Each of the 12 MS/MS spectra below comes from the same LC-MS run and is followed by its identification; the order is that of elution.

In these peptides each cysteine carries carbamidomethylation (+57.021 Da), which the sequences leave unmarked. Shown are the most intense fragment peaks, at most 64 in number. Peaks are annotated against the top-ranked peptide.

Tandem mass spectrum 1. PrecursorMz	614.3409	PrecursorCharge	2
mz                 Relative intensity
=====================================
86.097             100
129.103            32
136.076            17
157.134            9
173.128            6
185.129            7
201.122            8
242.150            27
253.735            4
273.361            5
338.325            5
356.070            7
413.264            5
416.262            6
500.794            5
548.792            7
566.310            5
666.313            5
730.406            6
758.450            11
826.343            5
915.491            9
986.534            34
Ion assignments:
m/z 416.262: y3 +QLR
m/z 730.406: y6 +SNI
m/z 915.491: y8 +GQ
m/z 986.534: y9 +A
m/z 242.150: b2 +IQ
m/z 548.792: y10-H2O(2+)
m/z 86.097: L/I immonium
Matches:
* IQAGQSNIQLR, 0.90
Formula: C51H90N18O17 | Monoisotopic mass: 1226.6731 Da | Cleavages seen: 4 of 10 | Source protein: Carboxypeptidase (ctsa-2, Q94269) | Taxon: Caenorhabditis elegans | Order not fixed by the main ion series: I1-Q2, G4-Q5, S6-I8, Q9-R11

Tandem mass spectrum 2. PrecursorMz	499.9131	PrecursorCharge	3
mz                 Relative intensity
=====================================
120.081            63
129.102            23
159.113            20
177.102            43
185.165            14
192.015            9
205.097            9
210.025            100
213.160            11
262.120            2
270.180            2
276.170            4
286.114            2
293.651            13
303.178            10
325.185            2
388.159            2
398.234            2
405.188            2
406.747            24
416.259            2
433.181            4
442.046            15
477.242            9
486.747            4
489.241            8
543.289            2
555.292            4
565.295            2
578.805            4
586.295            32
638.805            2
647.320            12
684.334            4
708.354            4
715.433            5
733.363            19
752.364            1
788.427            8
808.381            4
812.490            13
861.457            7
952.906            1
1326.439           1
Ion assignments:
m/z 303.178: y2 +QR
m/z 489.241: y4 +GE
m/z 586.295: y5 +P
m/z 293.651: y5(2+)
m/z 733.363: y6 +F
m/z 861.457: y7 +K
m/z 647.320: y11(2+)
m/z 205.097: b2 +GF
m/z 262.120: b3 +G
m/z 638.805: y11-NH3(2+)
m/z 177.102: a2
m/z 276.170: internal-FK
m/z 286.114: internal-GNN
m/z 433.181: internal-FGNN
m/z 120.081: F immonium
Matches:
* GFGNNFKFPGEQR, 0.99
Formula: C68H96N20O19 | Monoisotopic mass: 1496.7161 Da | Cleavages seen: 7 of 12 | Source protein: Transitional endoplasmic reticulum ATPase homolog 1 (cdc-48.1, P54811) | Taxon: Caenorhabditis elegans | Order not fixed by the main ion series: G1-F2, N4-F6, G10-E11, Q12-R13

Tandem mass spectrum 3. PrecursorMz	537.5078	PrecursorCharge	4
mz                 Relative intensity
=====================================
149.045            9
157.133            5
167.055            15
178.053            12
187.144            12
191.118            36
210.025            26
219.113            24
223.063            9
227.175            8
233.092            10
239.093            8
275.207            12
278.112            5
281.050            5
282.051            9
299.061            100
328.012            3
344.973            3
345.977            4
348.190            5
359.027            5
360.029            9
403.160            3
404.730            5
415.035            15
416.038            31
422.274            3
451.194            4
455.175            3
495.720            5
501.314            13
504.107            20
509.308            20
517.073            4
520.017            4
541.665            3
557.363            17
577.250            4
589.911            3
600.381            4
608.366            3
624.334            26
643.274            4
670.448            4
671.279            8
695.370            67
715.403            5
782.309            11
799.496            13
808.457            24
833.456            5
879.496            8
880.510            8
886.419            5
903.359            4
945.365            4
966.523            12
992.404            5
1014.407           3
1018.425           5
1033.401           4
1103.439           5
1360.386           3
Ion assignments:
m/z 275.207: y2 +KK
m/z 422.274: y3 +F
m/z 509.308: y4 +S
m/z 624.334: y5 +D
m/z 695.370: y6 +A
m/z 348.190: y6(2+)
m/z 808.457: y7 +I
m/z 404.730: y7(2+)
m/z 879.496: y8 +A
m/z 966.523: y9 +S
m/z 219.113: b2 +FA
m/z 1018.425: b9
m/z 191.118: a2
m/z 451.194: internal-PTHD
m/z 671.279: internal-PTHDGY
Matches:
* FAEPTHDGYYSAIADSFKK, 0.99
Formula: C99H139N23O31 | Monoisotopic mass: 2146.0007 Da | Cleavages seen: 10 of 18 | Source protein: Phosphoacetylglucosamine mutase (pgm-3, Q19680) | Taxon: Caenorhabditis elegans | Order not fixed by the main ion series: F1-A2, E3-Y9

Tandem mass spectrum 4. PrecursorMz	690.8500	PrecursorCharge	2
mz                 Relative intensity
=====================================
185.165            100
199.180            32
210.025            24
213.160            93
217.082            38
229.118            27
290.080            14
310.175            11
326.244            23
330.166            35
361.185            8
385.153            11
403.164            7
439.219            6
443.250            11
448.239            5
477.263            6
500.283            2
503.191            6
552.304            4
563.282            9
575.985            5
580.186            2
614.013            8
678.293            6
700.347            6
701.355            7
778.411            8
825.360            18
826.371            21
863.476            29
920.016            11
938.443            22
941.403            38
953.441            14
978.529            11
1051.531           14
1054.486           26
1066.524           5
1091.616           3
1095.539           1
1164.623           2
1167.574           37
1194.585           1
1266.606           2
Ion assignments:
m/z 448.239: y4
m/z 678.293: y6 +DD
m/z 825.360: y7 +F
m/z 938.443: y8 +I
m/z 1051.531: y9 +I
m/z 1164.623: y10 +I
m/z 217.082: b2 +SE
m/z 330.166: b3 +I
m/z 443.250: b4 +I
Matches:
* SEIIIFDDSDVK, 0.99
Formula: C61H97N13O23 | Monoisotopic mass: 1379.6820 Da | Cleavages seen: 6 of 11 | Source protein: Aldehyde dehydrogenase domain-containing protein (alh-12, Q7Z1Q3) | Taxon: Caenorhabditis elegans | Order not fixed by the main ion series: S1-E2, S9-K12

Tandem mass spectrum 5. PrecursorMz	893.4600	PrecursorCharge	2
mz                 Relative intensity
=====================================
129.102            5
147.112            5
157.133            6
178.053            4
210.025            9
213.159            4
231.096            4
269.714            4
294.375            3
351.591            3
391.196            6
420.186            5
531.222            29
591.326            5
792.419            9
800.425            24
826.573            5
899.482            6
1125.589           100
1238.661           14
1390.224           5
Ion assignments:
m/z 800.425: y7
m/z 899.482: y8 +V
m/z 1125.589: y10 +PE
m/z 1238.661: y11 +L
m/z 531.222: b5-NH3
m/z 231.096: internal-ET
m/z 420.186: internal-SANF
Matches:
* QSANFLPEVPETQLGR, 0.90
Formula: C78H124N22O26 | Monoisotopic mass: 1784.9057 Da | Cleavages seen: 4 of 15 | Source protein: Dynamin-1-like protein drp-1 (drp-1, Q8WQC9) | Taxon: Caenorhabditis elegans | Order not fixed by the main ion series: Q1-F5, P7-E8, P10-R16

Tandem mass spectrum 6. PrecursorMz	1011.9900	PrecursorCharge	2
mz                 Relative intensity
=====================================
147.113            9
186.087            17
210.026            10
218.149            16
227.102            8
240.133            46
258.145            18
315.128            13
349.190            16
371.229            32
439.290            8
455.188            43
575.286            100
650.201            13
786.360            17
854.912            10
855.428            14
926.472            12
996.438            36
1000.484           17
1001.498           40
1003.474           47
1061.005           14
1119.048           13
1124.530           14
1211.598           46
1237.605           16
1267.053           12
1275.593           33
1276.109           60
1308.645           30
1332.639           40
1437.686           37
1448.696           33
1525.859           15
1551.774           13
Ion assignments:
m/z 147.113: y1 +K
m/z 218.149: y2 +A
m/z 349.190: y3 +M
m/z 575.286: y5 +PE
m/z 996.438: y8 +EYE
m/z 1124.530: y9 +K
m/z 1237.605: y10 +L
m/z 1308.645: y11 +A
m/z 1437.686: y12 +E
m/z 854.912: y15(2+) +SAI
m/z 186.087: b2 +NA
m/z 315.128: b3 +E
m/z 786.360: b8
m/z 1448.696: b13
m/z 455.188: b5-H2O
m/z 1003.474: precursor-NH3(2+)
m/z 227.102: internal-EP
m/z 240.133: internal-KE-H2O
m/z 258.145: internal-KE
m/z 371.229: internal-LKE
Matches:
* NAESAIEALKEYEPEMAK, 0.99
Formula: C87H139N21O32S | Monoisotopic mass: 2021.9616 Da | Cleavages seen: 11 of 17 | Source protein: Calcium-transporting ATPase (sca-1, G5EEK8) | Taxon: Caenorhabditis elegans | Order not fixed by the main ion series: N1-A2, S4-I6, E11-E13, P14-E15

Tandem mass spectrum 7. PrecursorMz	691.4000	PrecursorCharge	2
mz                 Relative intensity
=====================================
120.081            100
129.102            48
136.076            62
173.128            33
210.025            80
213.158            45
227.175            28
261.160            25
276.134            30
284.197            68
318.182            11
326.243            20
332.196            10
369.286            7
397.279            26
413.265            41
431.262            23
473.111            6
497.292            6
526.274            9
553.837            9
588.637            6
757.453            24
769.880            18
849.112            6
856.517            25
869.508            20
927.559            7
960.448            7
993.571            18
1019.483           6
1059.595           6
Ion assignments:
m/z 757.453: y6
m/z 856.517: y7 +V
m/z 993.571: y8 +H
m/z 497.292: y8(2+)
m/z 553.837: y9(2+) +L
m/z 276.134: b2 +FQ
m/z 526.274: b4 +LH
m/z 326.243: internal-VLL
m/z 120.081: F immonium
Matches:
* FQLHVLLNELR, 0.90
Formula: C64H104N18O16 | Monoisotopic mass: 1380.7878 Da | Cleavages seen: 4 of 10 | Source protein: AMP deaminase (ampd-1, A0A2C9C377) | Taxon: Caenorhabditis elegans | Order not fixed by the main ion series: F1-Q2, L6-R11

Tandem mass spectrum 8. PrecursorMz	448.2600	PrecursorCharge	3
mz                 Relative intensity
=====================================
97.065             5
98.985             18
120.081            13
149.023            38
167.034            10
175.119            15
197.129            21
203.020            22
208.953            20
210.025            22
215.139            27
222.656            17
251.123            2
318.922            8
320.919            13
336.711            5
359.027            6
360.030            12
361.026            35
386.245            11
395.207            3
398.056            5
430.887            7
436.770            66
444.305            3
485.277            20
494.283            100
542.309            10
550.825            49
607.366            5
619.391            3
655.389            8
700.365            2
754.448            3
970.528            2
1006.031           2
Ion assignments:
m/z 175.119: y1 +R
m/z 444.305: y3 +RI
m/z 222.656: y3(2+)
m/z 336.711: y5(2+) +LD
m/z 386.245: y6(2+) +V
m/z 436.770: y7(2+) +T
m/z 494.283: y8(2+) +D
m/z 550.825: y9(2+) +I
m/z 607.366: y10(2+) +L
m/z 542.309: y4-NH3
m/z 655.389: y5-NH3
m/z 970.528: y8-NH3
m/z 485.277: y8-H2O(2+)
m/z 215.139: a2
Matches:
* ELIDTVLDRIR, 0.99
Formula: C58H103N17O19 | Monoisotopic mass: 1341.7616 Da | Cleavages seen: 8 of 10 | Order not fixed by the main ion series: L7-D8, R9-I10

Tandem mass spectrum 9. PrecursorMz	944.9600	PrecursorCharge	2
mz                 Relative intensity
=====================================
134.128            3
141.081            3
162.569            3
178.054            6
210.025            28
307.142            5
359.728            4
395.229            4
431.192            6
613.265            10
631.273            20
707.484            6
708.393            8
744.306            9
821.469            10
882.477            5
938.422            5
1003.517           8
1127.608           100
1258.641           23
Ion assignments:
m/z 307.142: y2 +CK
m/z 1127.608: y10
m/z 1258.641: y11 +M
m/z 431.192: b4
m/z 631.273: b6 +EA
m/z 613.265: b6-H2O
m/z 744.306: b7-H2O
m/z 395.229: internal-PPTV
Matches:
* TPMTEAMPPTVLAEICK, 0.90
Formula: C81H137N19O26S3 | Monoisotopic mass: 1887.9144 Da | Cleavages seen: 4 of 16 | Source protein: (3R)-3-hydroxyacyl-CoA dehydrogenase (dhs-25, Q19246) | Taxon: Caenorhabditis elegans | Order not fixed by the main ion series: T1-T4, E5-A6, P8-I15, C16-K17

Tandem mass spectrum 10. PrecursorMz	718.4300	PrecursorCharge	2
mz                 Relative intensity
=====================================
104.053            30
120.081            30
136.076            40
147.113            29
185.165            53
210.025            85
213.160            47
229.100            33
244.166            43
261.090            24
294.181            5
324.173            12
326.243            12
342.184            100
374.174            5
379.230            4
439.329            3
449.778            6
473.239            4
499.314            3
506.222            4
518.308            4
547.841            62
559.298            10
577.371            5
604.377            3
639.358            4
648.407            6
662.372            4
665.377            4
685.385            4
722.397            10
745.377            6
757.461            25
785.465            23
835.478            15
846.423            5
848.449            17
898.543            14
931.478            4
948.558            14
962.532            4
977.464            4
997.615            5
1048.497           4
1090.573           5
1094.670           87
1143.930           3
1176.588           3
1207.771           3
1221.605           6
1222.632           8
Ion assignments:
m/z 147.113: y1 +K
m/z 577.371: y5
m/z 648.407: y6 +A
m/z 785.465: y7 +H
m/z 898.543: y8 +I
m/z 449.778: y8(2+)
m/z 997.615: y9 +V
m/z 499.314: y9(2+)
m/z 1094.670: y10 +P
m/z 547.841: y10(2+)
m/z 1207.771: y11 +I
m/z 604.377: y11(2+)
m/z 229.100: b2 +MP
m/z 342.184: b3 +I
m/z 324.173: b3-H2O
m/z 518.308: internal-PVIHA
m/z 665.377: internal-PVIHAF
m/z 104.053: M immonium
m/z 120.081: F immonium
Matches:
* MPIPVIHAFGILK, 0.99
Formula: C70H114N16O14S | Monoisotopic mass: 1434.8421 Da | Cleavages seen: 8 of 12 | Source protein: Probable fumarate hydratase, mitochondrial (fum-1, O17214) | Taxon: Caenorhabditis elegans | Order not fixed by the main ion series: M1-P2, F9-L12
Likely interfering peptide: IVMELYNDIVPK/2 at m/z 717.39, with b2 213.160, y2 244.166, b4 473.239, y6 685.385, y7 848.449, y9 1090.573

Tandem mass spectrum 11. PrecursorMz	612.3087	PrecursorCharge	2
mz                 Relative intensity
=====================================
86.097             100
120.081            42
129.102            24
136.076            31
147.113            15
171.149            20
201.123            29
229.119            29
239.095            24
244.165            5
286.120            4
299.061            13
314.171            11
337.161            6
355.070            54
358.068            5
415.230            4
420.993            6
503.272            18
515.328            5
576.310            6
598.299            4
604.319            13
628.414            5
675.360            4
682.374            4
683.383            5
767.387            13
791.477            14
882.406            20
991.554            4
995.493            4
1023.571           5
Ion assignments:
m/z 604.319: y5
m/z 767.387: y6 +Y
m/z 882.406: y7 +D
m/z 995.493: y8 +I
m/z 229.119: b2 +DL
m/z 201.123: a2
m/z 86.097: L/I immonium
m/z 136.076: Y immonium
Matches:
* DLIDYANIMR, 0.90
Formula: C53H86N14O17S | Monoisotopic mass: 1222.6016 Da | Cleavages seen: 4 of 9 | Source protein: Amino acid transporter transmembrane domain-containing protein (slc-36.1, O45936) | Taxon: Caenorhabditis elegans | Order not fixed by the main ion series: D1-L2, A6-R10

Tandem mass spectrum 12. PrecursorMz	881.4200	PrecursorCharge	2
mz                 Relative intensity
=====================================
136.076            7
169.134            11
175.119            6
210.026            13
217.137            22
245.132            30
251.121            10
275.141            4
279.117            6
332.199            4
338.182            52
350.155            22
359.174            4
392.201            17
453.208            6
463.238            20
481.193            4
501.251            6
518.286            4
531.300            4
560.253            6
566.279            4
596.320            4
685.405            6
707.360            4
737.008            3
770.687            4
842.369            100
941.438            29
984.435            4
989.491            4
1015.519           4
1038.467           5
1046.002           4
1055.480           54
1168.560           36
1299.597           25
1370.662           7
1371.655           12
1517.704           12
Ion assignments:
m/z 175.119: y1 +R
m/z 338.182: y2 +Y
m/z 453.208: y3 +D
m/z 842.369: y6 +PYE
m/z 941.438: y7 +V
m/z 1055.480: y8 +N
m/z 1168.560: y9 +L
m/z 1299.597: y10 +M
m/z 1517.704: y12 +FA
m/z 245.132: b2 +IM
m/z 392.201: b3 +F
m/z 463.238: b4 +A
m/z 707.360: b6 +ML
m/z 217.137: a2
m/z 251.121: internal-MF-CO
m/z 279.117: internal-MF
m/z 350.155: internal-MFA
m/z 359.174: internal-MLN
m/z 481.193: internal-MFAM
m/z 136.076: Y immonium
Matches:
* IMFAMLNVPYEDYR, 0.99
Formula: C81H120N18O22S2 | Monoisotopic mass: 1760.8266 Da | Cleavages seen: 10 of 13 | Source protein: Glutathione S-transferase 4 (gst-4, Q21355) | Taxon: Caenorhabditis elegans | Order not fixed by the main ion series: I1-M2, P9-E11

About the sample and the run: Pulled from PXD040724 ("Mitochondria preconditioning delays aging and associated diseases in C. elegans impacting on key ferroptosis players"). The analysed material came from Caenorhabditis elegans. The sample: material: whole worms; extract: tryptic digest of worm lysate. Proteolysis was carried out with trypsin. Run on Q Exactive.